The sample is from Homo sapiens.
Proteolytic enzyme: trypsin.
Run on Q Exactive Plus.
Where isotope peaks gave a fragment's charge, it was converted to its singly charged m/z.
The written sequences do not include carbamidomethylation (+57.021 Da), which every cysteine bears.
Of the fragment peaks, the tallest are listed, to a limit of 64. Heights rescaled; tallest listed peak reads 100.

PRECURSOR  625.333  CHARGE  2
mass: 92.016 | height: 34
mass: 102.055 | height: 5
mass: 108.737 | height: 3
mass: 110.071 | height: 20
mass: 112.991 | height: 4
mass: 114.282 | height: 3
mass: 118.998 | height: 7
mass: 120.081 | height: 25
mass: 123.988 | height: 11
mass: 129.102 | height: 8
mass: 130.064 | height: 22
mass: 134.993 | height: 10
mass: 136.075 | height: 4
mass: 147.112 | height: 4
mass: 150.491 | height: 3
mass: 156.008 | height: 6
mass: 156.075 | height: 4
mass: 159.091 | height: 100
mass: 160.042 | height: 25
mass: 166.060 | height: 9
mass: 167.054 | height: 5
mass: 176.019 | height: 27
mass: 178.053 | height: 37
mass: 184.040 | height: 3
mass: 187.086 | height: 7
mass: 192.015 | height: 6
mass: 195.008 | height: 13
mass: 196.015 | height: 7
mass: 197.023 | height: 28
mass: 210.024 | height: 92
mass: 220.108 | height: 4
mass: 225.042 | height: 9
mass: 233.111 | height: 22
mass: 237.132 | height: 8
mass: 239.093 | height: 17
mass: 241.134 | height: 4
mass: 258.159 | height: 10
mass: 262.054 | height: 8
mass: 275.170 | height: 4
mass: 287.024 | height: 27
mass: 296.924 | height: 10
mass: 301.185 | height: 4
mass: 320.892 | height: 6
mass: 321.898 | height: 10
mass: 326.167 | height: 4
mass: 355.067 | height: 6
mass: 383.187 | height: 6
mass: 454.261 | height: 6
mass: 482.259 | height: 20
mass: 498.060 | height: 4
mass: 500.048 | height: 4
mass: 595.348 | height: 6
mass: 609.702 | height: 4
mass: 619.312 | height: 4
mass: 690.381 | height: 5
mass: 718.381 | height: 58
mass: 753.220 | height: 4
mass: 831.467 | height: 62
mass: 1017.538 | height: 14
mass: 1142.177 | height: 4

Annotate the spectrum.
110.071: H immonium; 159.091: W immonium; 233.111: y2; 237.132: b2; 326.167: int PDL; 383.187: int PDLG; 482.259: int PDLGV; 619.312: b6; 718.381: b7; 831.467: b8; 1017.538: b9

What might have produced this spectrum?
VHPDLGVIWVD
Assignment confidence: high, 98%